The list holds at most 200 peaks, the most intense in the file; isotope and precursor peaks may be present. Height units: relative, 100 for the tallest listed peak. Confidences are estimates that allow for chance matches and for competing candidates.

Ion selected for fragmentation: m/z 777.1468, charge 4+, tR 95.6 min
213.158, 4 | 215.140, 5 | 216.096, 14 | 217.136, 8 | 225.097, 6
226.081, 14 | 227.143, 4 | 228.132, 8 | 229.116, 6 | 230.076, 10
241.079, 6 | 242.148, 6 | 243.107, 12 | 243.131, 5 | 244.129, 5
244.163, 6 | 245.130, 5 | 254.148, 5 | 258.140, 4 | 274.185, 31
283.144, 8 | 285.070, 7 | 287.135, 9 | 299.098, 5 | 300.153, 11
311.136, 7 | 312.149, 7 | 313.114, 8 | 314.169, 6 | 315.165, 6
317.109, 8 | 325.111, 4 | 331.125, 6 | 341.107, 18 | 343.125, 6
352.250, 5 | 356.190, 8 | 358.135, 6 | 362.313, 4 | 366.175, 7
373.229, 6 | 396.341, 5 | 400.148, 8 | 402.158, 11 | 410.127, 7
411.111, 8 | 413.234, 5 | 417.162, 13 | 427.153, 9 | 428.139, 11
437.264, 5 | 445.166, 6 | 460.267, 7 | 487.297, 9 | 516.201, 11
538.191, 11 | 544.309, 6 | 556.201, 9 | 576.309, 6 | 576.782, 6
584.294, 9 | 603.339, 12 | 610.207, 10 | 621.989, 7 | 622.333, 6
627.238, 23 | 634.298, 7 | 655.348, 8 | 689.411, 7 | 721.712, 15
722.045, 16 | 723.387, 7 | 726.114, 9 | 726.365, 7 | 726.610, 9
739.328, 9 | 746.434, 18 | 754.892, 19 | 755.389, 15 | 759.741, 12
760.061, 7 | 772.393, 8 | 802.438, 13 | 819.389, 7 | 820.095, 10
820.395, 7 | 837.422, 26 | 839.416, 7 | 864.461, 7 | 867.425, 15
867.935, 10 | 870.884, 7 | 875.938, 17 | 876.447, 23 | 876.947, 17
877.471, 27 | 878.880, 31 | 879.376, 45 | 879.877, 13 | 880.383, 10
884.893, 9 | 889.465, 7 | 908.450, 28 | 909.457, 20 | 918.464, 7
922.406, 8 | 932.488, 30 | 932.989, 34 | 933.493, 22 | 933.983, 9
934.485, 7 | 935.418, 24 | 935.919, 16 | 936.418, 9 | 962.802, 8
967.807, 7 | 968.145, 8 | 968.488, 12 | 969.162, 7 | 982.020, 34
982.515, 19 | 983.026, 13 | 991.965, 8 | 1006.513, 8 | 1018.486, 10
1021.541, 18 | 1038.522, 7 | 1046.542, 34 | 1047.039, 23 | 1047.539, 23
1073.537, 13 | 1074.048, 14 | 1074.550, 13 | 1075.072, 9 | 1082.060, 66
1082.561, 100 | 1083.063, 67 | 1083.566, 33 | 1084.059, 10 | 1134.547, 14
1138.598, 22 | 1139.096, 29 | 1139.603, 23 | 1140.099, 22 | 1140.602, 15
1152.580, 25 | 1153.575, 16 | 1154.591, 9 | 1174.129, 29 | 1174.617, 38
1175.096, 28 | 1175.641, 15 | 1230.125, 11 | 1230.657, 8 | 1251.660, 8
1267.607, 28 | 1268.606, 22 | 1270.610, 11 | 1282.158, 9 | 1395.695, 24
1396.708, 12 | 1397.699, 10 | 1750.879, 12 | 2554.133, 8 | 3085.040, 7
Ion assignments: [(576.309, "y5"), (723.387, "y6 +F"), (837.422, "y7 +N"), (908.450, "y8 +A"), (1021.541, "y9 +L"), (1152.580, "y10 +M"), (576.782, "y10++"), (1267.607, "y11 +D"), (634.298, "y11++"), (1395.695, "y12 +K"), (754.892, "y13++ +L"), (1750.879, "y15 +NQ"), (875.938, "y15++"), (584.294, "y15+++"), (932.488, "y16++ +L"), (621.989, "y16+++"), (982.020, "y17++ +V"), (1046.542, "y18++ +E"), (1082.060, "y19++ +A"), (721.712, "y19+++"), (1138.598, "y20++ +I"), (1174.129, "y21++ +A"), (755.389, "y27++++"), (315.165, "b3 +SVQ"), (258.140, "y2-H2O"), (820.395, "y7-NH3"), (1134.547, "y10-H2O"), (867.425, "y15-NH3++"), (1073.537, "y19-NH3++"), (287.135, "internal SQA"), (299.098, "internal NDS-H2O"), (300.153, "internal AEV"), (313.114, "internal DSQ-H2O"), (314.169, "internal IAE"), (317.109, "internal NDS"), (331.125, "internal DSQ"), (356.190, "internal LNQ"), (358.135, "internal QND"), (402.158, "internal DSQA"), (445.166, "internal QNDS"), (722.045, "y19+++ isotope"), (867.935, "y15-NH3++ isotope"), (876.447, "y15++ isotope"), (876.947, "y15++ 2nd isotope"), (909.457, "y8 isotope"), (932.989, "y16++ isotope"), (933.493, "y16++ 2nd isotope"), (982.515, "y17++ isotope"), (983.026, "y17++ 2nd isotope"), (1047.039, "y18++ isotope"), (1047.539, "y18++ 2nd isotope"), (1074.048, "y19-NH3++ isotope"), (1074.550, "y19-NH3++ 2nd isotope"), (1082.561, "y19++ isotope"), (1083.063, "y19++ 2nd isotope"), (1083.566, "y19++ 3rd isotope"), (1139.096, "y20++ isotope"), (1139.603, "y20++ 2nd isotope"), (1140.099, "y20++ 3rd isotope"), (1153.575, "y10 isotope"), (1268.606, "y11 isotope"), (1396.708, "y12 isotope")]
Best match: SVQNDSQAIAEVLNQLKDMLANFRGSEK
Match confidence: 0.99
Calculated mass: 3104.5561 Da; Mass error: +0.7 ppm; Explained intensity: 53%; Cleavages seen: 18 of 27; Observed mass: 3104.558 Da

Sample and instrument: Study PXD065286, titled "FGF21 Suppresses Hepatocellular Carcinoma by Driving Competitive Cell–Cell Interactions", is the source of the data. Source species: Canis lupus familiaris. The sample: strain: MDCK; material: cells; genotype: FLAG-tagged ASK1 stable expression with tetracycline-inducible Scrib shRNA; extract: biotin switch, anti-FLAG immunoprecipitation of ASK1, trypsin digest. Digestion enzyme: trypsin. The instrument was Q Exactive.